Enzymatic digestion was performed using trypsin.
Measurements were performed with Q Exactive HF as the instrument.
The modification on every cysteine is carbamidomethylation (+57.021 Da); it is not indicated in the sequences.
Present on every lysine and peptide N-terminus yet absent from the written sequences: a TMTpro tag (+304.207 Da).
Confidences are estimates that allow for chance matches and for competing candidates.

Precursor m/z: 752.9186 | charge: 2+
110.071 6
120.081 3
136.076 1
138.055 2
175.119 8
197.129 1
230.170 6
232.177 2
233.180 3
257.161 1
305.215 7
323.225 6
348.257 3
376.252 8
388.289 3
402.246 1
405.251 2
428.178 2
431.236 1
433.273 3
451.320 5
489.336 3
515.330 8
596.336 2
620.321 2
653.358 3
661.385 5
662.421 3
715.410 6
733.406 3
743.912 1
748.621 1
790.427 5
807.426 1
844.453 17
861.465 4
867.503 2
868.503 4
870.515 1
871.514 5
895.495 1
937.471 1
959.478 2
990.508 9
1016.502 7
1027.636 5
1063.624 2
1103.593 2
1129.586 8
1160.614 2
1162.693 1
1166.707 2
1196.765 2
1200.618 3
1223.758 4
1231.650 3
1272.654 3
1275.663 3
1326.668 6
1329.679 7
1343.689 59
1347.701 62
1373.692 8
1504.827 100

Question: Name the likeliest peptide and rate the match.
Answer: ALGDEAELGAVR
Est. probability: 99%

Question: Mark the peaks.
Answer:
y1	175.119
y2-NH3	257.161
intact tag	305.215
a1	348.257
b1	376.252
y4	402.246
b2	489.336
y5	515.330
b4	661.385
y7	715.410
p-H2O++	743.912
b5	790.427
y8	844.453
b6	861.465
y9	959.478
b7	990.508
y10	1016.502
b8	1103.593
y11	1129.586
b9	1160.614
b10	1231.650
p	1504.827

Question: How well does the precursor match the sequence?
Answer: Calculated m/z 752.9182 implies an error of +0.6 ppm.

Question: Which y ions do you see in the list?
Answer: y1, y4, y5, y7, y8, y9, y10 and y11.

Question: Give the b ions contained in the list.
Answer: b1, b2, b4, b5, b6, b7, b8, b9 and b10.